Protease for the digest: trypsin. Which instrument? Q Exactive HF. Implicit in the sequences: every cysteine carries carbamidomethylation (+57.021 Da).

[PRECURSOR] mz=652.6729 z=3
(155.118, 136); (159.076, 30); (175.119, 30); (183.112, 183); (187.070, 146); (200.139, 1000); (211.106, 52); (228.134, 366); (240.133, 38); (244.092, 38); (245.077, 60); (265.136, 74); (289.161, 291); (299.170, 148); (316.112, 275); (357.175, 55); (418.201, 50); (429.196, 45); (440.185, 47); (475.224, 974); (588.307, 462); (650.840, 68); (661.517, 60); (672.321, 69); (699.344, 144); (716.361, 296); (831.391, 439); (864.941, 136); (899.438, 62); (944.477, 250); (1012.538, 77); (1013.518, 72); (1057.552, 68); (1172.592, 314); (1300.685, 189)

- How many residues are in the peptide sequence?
  18 residues.

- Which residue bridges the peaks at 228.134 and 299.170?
  Gap 71.036: alanine (A), residue mass 71.037.

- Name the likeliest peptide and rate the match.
  NLADEIKDLLDQLGEGGR
Assignment confidence: high, 99%

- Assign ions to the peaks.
  AD-CO internal (159.076), y1 (175.119), AD internal (187.070), a2 (200.139), b2-NH3 (211.106), b2 (228.134), DQ internal (244.092), DE internal (245.077), y3 (289.161), b3 (299.170), ADE internal (316.112), LDQ internal (357.175), y4 (418.201), LADE internal (429.196), y5 (475.224), y6 (588.307), y12++ (650.840), y7-NH3 (699.344), y7 (716.361), y8 (831.391), y16++ (864.941), b8 (899.438), y9 (944.477), b9 (1012.538), y10 (1057.552), y11 (1172.592), y12 (1300.685)

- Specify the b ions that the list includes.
  b2, b3, b8 and b9.